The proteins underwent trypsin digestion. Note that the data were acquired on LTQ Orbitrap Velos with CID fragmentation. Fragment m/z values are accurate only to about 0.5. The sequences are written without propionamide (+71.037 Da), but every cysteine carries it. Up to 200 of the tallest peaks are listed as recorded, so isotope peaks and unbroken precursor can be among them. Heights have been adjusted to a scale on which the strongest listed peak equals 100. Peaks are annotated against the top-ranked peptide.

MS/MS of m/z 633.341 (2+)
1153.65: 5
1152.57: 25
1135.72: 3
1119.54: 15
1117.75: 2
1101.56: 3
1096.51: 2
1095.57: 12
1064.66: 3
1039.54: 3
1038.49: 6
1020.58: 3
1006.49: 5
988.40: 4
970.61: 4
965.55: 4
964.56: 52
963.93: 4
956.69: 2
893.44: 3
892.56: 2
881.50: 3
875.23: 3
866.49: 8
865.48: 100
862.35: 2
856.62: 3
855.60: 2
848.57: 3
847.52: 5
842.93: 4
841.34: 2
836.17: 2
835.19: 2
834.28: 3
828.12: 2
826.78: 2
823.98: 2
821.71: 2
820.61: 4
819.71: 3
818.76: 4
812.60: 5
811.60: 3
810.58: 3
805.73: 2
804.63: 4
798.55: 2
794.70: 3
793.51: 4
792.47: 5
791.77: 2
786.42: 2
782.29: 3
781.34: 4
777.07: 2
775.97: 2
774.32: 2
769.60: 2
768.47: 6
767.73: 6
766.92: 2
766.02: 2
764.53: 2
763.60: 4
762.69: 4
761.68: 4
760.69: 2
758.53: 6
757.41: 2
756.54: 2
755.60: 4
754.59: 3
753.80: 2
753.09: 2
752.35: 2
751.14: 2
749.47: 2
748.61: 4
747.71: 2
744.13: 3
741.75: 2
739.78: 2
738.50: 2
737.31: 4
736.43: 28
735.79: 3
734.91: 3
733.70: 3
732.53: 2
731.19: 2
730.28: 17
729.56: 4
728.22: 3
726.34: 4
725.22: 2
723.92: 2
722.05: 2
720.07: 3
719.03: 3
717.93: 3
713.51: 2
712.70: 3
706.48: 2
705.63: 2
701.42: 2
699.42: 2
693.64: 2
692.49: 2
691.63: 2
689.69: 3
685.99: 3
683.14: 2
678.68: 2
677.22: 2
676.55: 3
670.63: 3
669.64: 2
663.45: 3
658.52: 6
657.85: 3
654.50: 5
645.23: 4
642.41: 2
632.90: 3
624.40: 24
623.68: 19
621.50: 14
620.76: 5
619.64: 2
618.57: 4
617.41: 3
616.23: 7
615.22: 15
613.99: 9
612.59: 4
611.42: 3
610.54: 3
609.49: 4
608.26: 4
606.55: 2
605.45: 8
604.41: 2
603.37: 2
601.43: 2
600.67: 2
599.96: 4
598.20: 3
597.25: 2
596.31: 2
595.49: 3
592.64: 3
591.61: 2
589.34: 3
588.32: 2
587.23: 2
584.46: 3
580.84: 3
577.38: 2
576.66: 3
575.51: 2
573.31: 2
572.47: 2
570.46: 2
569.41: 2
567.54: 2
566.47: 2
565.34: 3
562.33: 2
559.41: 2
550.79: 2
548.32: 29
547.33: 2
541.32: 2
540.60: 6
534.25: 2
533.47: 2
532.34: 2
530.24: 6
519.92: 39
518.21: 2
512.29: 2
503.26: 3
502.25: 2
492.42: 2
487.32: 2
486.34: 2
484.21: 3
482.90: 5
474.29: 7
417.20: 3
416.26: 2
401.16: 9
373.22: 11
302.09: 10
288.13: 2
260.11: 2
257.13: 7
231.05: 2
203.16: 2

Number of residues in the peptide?
A total of 11 residues.

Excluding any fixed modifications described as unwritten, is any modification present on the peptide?
None.

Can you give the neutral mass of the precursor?
First m/z − 1.00728, then × 2: 1264.667 Da.

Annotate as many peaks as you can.
373.22 y3, 474.29 y4, 621.50 y5, 736.43 y6, 865.48 y7, 964.56 y8, 1095.57 y9, 548.32 y9^2, 1152.57 y10, 302.09 b3, 401.16 b4, 530.24 b5, 645.23 b6, 893.44 b8, 1006.49 b9, 1119.54 b10, 774.32 b7-H2O, 1101.56 b10-H2O, 624.40 precursor-H2O^2, 737.31 y6 13C, 866.49 y7 13C, 965.55 y8 13C, 1096.51 y9 13C, 1153.65 y10 13C

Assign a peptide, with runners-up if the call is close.
IGMVEDFTLIK
Probability correct: 99%
Alternative assignments: n/a

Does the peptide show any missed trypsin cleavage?
It has none.

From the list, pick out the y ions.
y3, y4, y5, y6, y7, y8, y9 and y10.

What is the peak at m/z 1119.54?
The peak at m/z 1119.54 is assigned to b10, which represents the first 10 residues (IGMVEDFTLI), charge 1+.

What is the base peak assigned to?
m/z 865.48 is assigned as y7, that is, the last 7 residues (EDFTLIK), charge 1+.